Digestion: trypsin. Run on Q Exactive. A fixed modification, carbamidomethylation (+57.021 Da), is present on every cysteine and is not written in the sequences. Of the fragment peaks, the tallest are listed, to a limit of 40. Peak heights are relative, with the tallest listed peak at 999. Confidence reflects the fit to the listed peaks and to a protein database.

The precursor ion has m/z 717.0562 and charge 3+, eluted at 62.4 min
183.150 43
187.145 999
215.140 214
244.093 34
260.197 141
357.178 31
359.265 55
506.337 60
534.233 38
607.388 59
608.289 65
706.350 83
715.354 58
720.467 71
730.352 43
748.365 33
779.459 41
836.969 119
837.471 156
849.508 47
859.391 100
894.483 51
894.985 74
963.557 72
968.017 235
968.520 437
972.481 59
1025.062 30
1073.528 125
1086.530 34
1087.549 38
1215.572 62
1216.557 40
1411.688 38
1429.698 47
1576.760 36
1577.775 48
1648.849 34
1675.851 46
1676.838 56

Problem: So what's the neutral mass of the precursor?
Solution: (m/z − 1.00728) × 3 = 2148.147 Da.

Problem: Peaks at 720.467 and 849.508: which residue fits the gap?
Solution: The two peaks differ by 129.041; this matches glutamate (E), residue mass 129.043.

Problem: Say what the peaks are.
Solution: 187.145 a(2), 215.140 b(2), 244.093 int. NE, 260.197 y(2), 357.178 int. EIN, 359.265 y(3), 506.337 y(4), 534.233 int. FDDR, 607.388 y(5), 706.350 b(12)-H2O++, 715.354 b(12)++, 720.467 y(6), 730.352 b(6)-H2O, 748.365 b(6), 779.459 y(13)++, 836.969 y(14)++, 837.471 y(14)++ isotope, 849.508 y(7), 894.483 y(15)++, 894.985 y(15)++ isotope, 963.557 y(8), 968.017 y(16)++, 968.520 y(16)++ isotope, 1073.528 b(9), 1411.688 b(12)-H2O, 1429.698 b(12)

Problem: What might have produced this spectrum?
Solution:
* TLFDDRPVEINELTFVIK, firm

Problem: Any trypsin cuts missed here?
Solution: None.

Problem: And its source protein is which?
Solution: t-SNARE coiled-coil homology domain-containing protein (FUG_LOCUS251640, A0A2H3GW68, Gibberella zeae), residues 87 to 104.

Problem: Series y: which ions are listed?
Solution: y2, y3, y4, y5, y6, y7, y8, y13, y14, y15 and y16.